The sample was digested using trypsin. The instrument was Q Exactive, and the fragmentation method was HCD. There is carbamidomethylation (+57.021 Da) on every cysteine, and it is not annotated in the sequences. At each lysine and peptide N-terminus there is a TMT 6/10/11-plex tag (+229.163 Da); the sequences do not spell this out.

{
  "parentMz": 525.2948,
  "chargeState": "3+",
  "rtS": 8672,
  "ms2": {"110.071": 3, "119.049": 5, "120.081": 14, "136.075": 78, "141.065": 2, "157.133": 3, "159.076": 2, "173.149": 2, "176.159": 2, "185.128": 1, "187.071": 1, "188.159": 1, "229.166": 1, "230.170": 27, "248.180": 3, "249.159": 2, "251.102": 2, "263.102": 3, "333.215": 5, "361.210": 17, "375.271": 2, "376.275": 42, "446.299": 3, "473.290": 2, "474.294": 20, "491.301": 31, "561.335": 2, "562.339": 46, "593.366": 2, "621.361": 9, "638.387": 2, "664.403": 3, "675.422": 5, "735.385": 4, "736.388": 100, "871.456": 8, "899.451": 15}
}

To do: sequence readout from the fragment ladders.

Precursor m/z 525.2948, charge 3+, neutral mass 1572.863 Da.

y-ion series, C-terminus onward, starting at 19.018 (water plus a proton):
y1 376.275: +357.257 = K(+229.16)
y2 491.301: +115.026 = D
y3 562.339: +71.038 = A
y4 675.422: +113.083 = L/I
MH+ minus the last y ion: 898.45 = a gap of unknown composition

Start at 1.007 (a proton) and follow the b series from the N-terminus:
b1 361.210: +360.203 = M with the terminal +229.16
b2 474.294: +113.084 = L/I
b3 621.361: +147.067 = F
b4 736.388: +115.027 = D
b5 899.451: +163.063 = Y

The peptide MLFDYLADK is the match, with a theoretical mass of 1572.863 Da. These steps cannot tell L from I.

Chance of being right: 0.99
Assignments: 120.081 is imm F | 136.075 is imm Y | 157.133 is int LA-CO | 159.076 is int AD-CO | 185.128 is int LA | 187.071 is int AD | 230.170 is cleaved tag | 263.102 is int FD | 333.215 is a1 | 361.210 is b1 | 376.275 is y1 | 446.299 is a2 | 473.290 is y2-H2O | 474.294 is b2 | 491.301 is y2 | 562.339 is y3 | 593.366 is a3 | 621.361 is b3 | 675.422 is y4 | 736.388 is b4 | 871.456 is a5 | 899.451 is b5